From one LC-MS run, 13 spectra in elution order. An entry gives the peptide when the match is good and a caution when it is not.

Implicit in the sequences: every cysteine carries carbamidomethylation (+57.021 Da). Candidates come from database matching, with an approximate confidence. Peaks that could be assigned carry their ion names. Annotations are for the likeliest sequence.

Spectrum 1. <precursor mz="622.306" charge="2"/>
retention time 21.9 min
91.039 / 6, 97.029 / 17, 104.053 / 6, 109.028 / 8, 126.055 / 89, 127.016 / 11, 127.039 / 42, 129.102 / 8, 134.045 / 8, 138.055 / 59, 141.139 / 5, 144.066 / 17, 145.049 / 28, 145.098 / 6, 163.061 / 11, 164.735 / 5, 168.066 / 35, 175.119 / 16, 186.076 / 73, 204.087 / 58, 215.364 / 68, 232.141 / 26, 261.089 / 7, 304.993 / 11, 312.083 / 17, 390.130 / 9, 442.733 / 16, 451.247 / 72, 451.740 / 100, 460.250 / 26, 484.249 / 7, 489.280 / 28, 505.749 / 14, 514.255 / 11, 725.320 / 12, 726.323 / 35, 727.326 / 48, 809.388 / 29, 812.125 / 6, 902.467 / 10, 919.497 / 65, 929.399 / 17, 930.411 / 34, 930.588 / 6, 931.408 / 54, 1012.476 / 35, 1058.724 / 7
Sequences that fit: no peptide assigned
Measured neutral mass: 1242.597 Da

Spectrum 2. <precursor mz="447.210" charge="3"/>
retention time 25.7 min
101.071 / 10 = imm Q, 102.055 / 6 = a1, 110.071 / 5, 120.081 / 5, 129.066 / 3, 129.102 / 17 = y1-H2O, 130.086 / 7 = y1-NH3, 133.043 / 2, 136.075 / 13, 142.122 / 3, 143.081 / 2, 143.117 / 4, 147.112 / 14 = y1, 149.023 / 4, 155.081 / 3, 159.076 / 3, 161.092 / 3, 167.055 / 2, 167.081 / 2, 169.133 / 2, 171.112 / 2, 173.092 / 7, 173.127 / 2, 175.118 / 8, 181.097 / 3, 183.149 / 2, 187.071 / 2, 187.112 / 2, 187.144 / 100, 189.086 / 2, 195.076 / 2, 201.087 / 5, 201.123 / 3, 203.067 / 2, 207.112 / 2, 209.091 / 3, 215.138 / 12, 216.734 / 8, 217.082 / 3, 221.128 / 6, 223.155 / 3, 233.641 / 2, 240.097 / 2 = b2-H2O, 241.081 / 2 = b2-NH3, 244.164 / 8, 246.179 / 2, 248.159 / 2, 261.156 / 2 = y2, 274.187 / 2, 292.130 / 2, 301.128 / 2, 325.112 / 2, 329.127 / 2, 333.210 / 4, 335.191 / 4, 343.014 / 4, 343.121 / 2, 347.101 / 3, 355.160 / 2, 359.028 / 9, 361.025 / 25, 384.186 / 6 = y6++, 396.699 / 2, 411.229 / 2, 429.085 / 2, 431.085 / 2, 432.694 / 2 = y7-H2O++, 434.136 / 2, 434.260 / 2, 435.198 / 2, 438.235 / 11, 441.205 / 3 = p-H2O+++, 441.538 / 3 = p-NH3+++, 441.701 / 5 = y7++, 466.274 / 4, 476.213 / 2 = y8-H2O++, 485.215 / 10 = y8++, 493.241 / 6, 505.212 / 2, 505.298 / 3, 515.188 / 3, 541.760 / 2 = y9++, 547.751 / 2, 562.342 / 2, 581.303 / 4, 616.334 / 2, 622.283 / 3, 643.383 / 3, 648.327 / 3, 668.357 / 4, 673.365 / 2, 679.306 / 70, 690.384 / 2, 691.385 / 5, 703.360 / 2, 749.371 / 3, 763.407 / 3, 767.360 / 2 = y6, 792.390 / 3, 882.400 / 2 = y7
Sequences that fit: {"EQLSDMMMINK": "probable, 90%"}
Bonds covered: 6 of 10; Measured neutral mass: 1338.608 Da

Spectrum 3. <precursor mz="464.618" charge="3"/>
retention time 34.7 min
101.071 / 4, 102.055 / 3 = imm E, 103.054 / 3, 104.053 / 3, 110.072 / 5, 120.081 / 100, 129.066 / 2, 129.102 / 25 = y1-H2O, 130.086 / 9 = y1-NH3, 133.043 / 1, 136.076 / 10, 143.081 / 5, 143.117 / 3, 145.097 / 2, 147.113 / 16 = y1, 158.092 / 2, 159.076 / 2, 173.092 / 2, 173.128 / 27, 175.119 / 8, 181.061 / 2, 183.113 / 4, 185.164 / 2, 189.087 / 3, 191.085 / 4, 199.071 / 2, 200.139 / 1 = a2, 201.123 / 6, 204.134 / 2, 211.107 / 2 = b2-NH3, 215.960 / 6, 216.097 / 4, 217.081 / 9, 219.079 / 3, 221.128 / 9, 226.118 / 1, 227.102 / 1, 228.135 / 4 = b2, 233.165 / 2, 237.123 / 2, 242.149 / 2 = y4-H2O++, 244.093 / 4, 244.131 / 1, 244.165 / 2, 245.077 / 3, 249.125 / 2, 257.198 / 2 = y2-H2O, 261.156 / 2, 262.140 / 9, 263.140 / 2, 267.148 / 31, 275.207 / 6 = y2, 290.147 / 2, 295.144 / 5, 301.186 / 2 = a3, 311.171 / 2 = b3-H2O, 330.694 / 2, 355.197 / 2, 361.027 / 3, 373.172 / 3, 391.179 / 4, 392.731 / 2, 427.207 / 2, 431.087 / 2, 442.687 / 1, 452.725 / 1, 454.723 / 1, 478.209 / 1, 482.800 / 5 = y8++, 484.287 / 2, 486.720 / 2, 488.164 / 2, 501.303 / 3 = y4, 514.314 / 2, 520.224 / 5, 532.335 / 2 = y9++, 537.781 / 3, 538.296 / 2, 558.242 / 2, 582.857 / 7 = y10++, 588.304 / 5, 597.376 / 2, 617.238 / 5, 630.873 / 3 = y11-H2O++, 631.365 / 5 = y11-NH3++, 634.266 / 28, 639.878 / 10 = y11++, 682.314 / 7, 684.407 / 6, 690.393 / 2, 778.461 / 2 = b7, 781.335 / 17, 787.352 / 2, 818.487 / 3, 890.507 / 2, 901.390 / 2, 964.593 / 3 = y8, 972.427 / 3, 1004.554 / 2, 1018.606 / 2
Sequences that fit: {"INTVPRPIPEKK": "confident, 99%"}
Bonds covered: 8 of 11; Measured neutral mass: 1390.832 Da

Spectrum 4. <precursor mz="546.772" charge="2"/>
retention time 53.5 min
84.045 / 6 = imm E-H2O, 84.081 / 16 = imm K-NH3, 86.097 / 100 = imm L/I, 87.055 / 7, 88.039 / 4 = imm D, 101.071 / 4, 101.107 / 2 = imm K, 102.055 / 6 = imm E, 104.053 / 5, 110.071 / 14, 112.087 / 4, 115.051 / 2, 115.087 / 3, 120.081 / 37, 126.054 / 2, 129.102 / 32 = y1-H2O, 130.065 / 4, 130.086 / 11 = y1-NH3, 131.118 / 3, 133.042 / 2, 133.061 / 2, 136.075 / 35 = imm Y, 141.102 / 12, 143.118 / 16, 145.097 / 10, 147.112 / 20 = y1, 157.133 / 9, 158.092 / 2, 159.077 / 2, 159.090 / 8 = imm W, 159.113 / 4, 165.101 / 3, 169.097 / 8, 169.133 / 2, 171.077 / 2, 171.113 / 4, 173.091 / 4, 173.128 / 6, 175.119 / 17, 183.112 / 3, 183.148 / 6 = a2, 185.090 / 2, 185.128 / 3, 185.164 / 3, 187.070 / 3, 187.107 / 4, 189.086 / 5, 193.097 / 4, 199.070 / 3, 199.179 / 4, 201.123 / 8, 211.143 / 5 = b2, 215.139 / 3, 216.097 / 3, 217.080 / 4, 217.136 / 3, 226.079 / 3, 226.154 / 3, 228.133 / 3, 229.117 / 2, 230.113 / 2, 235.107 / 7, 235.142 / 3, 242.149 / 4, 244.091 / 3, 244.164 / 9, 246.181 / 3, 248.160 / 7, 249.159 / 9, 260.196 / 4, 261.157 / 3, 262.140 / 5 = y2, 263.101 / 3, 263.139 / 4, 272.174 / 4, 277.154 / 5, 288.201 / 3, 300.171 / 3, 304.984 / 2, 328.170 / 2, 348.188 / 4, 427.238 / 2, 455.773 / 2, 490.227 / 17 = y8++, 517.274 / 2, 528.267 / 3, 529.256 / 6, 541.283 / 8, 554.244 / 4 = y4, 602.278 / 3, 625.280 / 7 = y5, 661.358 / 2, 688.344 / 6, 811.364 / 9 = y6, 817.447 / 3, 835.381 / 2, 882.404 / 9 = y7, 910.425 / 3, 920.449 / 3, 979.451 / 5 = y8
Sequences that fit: {"LPAWAYEDK": "confident, 98%"}
Bonds covered: 7 of 8; Measured neutral mass: 1091.529 Da

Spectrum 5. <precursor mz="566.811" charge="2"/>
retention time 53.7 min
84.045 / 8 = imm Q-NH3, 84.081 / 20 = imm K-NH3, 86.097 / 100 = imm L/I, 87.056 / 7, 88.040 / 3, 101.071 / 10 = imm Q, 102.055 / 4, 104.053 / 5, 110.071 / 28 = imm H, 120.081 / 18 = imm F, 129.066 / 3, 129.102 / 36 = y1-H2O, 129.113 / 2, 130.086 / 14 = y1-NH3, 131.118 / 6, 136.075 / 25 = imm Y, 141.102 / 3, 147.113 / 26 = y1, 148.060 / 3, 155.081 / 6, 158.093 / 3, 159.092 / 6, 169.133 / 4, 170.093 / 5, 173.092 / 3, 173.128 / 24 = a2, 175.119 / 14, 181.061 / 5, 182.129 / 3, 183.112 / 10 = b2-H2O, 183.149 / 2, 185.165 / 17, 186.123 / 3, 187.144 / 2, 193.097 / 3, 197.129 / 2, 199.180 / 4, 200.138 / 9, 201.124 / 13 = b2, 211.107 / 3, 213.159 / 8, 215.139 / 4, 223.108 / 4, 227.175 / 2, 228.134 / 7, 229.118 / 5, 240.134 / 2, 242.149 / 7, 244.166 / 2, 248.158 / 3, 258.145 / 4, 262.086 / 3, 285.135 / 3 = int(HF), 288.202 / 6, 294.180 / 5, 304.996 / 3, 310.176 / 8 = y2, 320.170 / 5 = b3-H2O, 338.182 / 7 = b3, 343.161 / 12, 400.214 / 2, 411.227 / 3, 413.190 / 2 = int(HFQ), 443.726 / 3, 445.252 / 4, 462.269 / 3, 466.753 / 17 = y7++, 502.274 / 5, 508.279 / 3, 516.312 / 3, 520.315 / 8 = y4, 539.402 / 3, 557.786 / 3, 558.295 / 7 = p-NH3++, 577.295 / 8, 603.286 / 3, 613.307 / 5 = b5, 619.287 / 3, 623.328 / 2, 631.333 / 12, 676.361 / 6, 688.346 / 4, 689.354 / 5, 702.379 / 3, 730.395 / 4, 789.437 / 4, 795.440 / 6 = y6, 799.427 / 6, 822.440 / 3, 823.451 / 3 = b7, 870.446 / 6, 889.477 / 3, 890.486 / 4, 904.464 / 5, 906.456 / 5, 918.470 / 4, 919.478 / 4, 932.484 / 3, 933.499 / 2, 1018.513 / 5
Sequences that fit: {"SIHFQPLYK": "possible, 50%"}
Measured neutral mass: 1131.607 Da

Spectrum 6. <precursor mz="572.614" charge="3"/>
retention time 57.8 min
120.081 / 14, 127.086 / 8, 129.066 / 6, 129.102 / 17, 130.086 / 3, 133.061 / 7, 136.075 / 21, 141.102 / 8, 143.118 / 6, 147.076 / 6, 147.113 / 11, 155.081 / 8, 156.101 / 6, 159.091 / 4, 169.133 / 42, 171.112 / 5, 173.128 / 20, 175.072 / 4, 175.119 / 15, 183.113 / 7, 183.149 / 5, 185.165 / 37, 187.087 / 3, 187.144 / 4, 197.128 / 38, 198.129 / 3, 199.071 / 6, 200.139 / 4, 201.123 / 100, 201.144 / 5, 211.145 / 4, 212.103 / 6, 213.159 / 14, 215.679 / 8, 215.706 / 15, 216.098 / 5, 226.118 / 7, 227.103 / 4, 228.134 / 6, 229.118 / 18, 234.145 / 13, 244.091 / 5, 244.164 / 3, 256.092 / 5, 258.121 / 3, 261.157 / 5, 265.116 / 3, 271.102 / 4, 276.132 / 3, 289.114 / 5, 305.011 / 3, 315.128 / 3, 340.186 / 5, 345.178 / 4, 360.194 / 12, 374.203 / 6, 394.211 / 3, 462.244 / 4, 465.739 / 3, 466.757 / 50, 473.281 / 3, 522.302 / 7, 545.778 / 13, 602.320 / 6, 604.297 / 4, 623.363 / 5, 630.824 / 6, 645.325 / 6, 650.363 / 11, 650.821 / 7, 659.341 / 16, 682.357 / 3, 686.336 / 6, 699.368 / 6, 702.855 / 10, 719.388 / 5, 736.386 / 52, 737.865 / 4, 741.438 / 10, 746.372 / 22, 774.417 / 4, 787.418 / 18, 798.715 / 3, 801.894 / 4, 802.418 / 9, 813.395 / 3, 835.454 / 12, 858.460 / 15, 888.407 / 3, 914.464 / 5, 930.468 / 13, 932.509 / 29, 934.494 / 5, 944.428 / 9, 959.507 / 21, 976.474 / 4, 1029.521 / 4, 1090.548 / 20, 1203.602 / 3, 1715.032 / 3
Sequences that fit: unknown
Measured neutral mass: 1714.820 Da

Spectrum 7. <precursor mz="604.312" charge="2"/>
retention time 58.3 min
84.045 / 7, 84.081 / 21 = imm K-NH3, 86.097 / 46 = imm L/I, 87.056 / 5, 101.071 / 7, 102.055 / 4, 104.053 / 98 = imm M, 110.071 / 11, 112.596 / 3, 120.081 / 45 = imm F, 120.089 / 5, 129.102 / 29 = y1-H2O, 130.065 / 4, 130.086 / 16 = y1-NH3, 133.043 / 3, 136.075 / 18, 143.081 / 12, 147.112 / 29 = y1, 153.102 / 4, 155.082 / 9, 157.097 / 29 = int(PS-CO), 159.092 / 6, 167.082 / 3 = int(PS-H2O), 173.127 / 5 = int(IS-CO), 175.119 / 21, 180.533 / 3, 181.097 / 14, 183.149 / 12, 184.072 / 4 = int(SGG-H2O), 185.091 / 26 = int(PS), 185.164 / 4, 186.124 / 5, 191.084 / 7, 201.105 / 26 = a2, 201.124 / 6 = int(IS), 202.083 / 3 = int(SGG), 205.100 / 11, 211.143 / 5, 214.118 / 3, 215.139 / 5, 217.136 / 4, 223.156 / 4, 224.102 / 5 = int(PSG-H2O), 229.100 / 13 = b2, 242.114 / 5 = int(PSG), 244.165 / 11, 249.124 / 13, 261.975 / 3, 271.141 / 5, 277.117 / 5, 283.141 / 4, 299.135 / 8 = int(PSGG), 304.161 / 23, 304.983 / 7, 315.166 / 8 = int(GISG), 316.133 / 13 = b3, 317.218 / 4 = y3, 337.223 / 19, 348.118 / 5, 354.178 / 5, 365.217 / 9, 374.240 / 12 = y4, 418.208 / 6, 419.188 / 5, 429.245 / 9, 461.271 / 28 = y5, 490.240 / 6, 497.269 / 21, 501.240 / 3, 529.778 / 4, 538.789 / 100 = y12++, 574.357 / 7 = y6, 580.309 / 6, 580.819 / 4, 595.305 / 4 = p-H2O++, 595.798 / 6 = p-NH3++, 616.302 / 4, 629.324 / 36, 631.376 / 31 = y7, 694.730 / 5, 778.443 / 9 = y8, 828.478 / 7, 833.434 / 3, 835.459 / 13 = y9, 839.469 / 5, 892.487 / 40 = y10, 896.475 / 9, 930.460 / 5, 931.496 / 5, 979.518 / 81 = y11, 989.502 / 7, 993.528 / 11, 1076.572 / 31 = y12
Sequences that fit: {"MPSGGFGISGGIK": "confident, 99%"}
Bonds covered: 11 of 12; Measured neutral mass: 1206.609 Da

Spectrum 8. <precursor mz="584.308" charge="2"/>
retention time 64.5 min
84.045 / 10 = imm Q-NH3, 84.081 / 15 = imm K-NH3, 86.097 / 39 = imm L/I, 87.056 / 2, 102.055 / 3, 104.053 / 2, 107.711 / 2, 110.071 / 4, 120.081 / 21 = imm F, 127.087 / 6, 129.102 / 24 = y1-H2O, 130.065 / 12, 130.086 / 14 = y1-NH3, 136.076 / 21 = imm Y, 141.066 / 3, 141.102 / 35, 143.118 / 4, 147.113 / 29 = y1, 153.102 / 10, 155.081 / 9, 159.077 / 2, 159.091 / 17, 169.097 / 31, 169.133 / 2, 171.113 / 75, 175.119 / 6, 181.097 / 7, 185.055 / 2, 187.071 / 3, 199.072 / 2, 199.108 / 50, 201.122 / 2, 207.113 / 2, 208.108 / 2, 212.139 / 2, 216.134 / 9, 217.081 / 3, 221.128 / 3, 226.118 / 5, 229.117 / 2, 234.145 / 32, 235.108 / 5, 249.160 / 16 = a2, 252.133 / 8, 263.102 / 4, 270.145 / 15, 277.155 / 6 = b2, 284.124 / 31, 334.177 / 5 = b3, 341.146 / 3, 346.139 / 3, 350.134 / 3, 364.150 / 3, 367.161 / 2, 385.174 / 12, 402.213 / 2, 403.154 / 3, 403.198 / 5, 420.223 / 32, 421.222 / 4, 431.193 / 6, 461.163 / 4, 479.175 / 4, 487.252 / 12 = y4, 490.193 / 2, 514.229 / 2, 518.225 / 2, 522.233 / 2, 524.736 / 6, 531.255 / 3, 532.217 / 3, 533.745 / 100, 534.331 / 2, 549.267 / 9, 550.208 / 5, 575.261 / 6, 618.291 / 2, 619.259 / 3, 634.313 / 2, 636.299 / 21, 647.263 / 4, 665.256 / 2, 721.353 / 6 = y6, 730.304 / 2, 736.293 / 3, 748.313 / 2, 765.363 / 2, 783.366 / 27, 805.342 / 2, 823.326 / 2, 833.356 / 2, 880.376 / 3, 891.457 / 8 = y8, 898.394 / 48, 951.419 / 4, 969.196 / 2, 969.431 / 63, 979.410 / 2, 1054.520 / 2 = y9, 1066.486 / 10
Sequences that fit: {"LYGISFPQDK": "probable, 90%"}
Bonds covered: 6 of 9; Measured neutral mass: 1166.601 Da

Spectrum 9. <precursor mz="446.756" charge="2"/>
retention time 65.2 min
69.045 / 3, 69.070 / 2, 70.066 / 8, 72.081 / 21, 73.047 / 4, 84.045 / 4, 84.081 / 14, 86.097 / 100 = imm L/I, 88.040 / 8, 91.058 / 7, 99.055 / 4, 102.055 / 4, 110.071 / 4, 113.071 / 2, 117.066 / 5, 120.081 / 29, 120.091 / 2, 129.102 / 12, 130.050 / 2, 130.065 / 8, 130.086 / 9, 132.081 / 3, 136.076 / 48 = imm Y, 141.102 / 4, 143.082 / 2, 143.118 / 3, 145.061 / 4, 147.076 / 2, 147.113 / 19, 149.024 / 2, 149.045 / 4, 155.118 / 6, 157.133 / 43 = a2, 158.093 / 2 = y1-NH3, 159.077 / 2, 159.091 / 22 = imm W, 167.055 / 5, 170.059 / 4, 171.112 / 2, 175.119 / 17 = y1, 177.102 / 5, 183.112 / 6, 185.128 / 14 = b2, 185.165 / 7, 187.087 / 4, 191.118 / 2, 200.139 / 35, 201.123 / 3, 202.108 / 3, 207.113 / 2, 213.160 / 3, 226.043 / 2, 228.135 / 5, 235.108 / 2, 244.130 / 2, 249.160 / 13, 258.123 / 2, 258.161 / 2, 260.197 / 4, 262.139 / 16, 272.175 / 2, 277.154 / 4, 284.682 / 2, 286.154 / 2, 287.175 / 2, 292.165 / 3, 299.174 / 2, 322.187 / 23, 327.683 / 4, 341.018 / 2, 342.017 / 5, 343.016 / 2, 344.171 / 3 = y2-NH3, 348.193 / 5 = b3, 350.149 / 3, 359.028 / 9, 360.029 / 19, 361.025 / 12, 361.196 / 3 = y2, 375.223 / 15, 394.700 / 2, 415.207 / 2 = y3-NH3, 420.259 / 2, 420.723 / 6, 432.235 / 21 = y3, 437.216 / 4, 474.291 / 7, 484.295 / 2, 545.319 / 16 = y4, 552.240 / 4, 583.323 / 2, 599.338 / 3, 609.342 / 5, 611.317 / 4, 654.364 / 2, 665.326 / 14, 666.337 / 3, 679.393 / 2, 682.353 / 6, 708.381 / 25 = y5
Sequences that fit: {"ALYIAWR": "likely, 70%"}
Measured neutral mass: 891.497 Da

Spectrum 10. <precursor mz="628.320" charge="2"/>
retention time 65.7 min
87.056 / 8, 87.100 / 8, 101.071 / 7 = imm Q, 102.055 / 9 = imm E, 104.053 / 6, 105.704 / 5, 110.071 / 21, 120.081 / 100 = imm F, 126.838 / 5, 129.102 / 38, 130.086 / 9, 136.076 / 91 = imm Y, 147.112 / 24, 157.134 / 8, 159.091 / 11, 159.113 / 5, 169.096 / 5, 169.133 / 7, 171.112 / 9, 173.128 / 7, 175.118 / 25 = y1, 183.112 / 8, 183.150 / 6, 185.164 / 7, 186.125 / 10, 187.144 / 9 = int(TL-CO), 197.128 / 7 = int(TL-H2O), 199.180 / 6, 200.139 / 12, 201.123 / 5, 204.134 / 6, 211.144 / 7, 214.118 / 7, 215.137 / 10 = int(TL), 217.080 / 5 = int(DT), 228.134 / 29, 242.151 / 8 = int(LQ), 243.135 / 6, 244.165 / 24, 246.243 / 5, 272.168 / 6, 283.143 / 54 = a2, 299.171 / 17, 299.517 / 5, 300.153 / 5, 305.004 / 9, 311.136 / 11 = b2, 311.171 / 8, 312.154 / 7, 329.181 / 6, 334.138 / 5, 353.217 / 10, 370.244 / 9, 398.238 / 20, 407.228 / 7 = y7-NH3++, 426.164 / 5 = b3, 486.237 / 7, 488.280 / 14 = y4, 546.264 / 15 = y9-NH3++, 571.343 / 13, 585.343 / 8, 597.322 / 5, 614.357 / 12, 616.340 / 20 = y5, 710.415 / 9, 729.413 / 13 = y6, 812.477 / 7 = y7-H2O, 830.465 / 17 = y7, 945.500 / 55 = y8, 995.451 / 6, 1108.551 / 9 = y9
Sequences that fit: {"FYDTLQALER": "confident, 99%"}
Bonds covered: 7 of 9; Measured neutral mass: 1254.625 Da

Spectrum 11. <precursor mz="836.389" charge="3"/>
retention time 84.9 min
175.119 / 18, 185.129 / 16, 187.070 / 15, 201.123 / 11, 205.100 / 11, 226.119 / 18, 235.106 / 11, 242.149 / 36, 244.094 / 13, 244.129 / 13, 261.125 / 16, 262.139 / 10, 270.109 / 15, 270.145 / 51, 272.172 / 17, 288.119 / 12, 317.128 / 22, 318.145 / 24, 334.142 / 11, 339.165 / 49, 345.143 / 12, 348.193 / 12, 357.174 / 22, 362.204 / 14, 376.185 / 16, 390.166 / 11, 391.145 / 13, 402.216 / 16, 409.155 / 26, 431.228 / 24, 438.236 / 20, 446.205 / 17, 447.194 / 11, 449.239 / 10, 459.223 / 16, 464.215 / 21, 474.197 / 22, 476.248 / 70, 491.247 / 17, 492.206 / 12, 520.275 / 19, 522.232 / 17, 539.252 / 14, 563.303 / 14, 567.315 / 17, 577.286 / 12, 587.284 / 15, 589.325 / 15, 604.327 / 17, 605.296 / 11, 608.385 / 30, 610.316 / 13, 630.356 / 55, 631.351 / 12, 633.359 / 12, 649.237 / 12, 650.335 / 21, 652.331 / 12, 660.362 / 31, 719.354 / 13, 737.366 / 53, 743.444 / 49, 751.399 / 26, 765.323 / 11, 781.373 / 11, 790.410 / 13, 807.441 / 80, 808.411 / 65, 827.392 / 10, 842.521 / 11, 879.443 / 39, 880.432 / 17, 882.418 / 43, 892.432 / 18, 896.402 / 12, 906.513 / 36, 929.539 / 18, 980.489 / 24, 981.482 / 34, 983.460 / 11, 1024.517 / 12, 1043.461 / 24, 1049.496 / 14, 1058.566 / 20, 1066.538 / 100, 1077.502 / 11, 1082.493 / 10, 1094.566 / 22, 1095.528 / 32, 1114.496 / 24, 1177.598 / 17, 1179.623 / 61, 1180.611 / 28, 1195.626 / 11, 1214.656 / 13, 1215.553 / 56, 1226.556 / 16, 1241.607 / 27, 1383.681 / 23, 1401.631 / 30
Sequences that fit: none found
Measured neutral mass: 2506.145 Da
Part of the spectrum fits: TGEGFLCVFAINNTK/2 at m/z 835.92, with 288.119 b3; 345.143 b4; 362.204 y3; 476.248 y4; 492.206 b5; 605.296 b6; 765.323 b7; 807.441 y7; 1066.538 y9; 1082.493 b10; 1179.623 y10

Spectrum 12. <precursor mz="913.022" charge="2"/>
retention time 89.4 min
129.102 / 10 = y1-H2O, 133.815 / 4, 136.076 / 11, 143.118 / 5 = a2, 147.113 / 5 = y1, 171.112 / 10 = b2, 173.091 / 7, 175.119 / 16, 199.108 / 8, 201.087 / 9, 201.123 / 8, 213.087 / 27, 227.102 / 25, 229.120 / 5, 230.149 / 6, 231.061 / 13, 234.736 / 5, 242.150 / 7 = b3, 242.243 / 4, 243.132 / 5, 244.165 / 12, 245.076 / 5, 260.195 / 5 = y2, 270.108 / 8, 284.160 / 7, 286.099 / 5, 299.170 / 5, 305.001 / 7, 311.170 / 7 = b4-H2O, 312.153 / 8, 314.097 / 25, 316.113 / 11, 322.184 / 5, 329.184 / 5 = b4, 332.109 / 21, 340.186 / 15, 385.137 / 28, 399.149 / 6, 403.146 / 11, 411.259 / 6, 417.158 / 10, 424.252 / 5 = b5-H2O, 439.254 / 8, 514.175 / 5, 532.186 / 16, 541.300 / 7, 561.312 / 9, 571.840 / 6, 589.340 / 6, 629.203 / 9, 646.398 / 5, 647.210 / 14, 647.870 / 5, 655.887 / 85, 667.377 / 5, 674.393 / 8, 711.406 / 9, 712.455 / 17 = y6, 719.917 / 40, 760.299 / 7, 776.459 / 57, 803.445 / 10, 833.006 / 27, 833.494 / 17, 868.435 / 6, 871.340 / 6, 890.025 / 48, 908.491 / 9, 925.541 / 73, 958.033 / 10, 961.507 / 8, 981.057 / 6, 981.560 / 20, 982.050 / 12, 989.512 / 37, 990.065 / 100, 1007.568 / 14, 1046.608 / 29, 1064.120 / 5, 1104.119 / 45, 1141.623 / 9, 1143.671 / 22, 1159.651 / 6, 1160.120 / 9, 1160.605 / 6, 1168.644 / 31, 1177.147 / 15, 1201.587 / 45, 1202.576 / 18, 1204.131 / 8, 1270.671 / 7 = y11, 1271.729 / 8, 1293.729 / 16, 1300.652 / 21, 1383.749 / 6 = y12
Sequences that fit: {"AVASLLETNVDPELLIK": "likely, 75%"}
Measured neutral mass: 1824.029 Da
Apparently also in the isolation window: DDTAEDIEANLLQPAGVQLRPAVFR/3 at m/z 913.48, with 175.119 y1; 231.061 b2; 322.184 y2; 332.109 b3; 403.146 b4; 532.186 b5; 589.340 y5; 647.210 b6; 760.299 b7

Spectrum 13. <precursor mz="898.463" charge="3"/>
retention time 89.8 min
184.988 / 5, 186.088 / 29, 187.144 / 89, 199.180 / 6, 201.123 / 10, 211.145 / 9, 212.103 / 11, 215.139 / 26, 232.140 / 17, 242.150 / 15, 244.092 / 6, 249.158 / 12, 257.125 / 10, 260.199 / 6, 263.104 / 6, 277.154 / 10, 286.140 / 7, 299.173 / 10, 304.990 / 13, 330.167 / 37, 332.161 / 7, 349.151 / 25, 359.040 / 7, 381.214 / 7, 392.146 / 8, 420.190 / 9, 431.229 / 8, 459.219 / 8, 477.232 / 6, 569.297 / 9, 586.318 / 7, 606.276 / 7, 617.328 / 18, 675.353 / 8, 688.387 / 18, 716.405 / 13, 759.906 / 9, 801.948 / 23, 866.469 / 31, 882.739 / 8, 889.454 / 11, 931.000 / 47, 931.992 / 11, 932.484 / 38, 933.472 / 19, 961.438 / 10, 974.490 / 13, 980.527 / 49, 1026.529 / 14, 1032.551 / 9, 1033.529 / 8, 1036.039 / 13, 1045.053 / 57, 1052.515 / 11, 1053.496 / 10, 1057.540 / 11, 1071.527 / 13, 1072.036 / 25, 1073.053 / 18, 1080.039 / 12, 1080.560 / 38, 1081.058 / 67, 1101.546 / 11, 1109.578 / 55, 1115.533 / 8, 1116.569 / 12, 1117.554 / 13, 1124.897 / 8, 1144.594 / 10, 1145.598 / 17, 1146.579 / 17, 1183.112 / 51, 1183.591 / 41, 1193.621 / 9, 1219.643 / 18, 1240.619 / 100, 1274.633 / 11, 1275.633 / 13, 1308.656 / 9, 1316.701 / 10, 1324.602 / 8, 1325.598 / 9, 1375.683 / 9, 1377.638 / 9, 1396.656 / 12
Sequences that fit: no confident match
Measured neutral mass: 2692.367 Da

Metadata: Protein cleavage by trypsin. Tandem mass spectra were obtained on Q Exactive HF-X by means of HCD fragmentation.